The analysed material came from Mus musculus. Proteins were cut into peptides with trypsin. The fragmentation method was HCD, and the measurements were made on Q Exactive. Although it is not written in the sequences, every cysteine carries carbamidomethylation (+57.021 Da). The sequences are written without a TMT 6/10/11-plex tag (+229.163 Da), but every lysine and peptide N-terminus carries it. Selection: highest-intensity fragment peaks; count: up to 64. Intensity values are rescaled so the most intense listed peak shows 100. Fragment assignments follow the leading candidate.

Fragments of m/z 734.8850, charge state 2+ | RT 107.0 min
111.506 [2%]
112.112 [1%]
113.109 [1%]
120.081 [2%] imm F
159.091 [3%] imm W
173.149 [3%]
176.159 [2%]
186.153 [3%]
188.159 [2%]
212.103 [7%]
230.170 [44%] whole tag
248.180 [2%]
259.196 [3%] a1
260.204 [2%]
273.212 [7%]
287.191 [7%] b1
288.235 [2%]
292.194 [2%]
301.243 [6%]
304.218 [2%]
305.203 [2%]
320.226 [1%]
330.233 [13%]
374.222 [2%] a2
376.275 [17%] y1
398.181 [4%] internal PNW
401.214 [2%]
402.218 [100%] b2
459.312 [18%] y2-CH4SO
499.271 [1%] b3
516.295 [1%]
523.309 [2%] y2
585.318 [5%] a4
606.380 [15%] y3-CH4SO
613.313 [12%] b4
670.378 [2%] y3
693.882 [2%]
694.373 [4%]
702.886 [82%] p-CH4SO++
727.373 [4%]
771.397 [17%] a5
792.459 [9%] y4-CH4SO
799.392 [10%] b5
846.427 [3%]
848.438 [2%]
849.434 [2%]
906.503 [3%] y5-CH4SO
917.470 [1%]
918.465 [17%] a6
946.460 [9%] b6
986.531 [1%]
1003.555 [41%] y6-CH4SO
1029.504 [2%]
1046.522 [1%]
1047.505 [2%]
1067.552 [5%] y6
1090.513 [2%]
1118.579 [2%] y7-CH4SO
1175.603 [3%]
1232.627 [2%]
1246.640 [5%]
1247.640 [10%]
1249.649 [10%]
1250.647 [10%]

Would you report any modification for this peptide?
Yes, specifically oxidation on M7.

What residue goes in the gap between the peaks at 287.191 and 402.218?
Spacing 115.027 -> aspartate (D), residue mass 115.027.

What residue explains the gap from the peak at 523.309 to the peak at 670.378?
It works out to 147.069, which fits phenylalanine (F) (residue mass 147.068).

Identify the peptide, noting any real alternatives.
1. GDPNWFM[+15.9949]K (confidence 99%)

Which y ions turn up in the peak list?
y1, y2, y3 and y6.

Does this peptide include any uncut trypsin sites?
There are none.

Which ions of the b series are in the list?
b1, b2, b3, b4, b5 and b6.

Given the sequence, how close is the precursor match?
Calculation gives m/z 734.8866, hence an error of -2.2 ppm.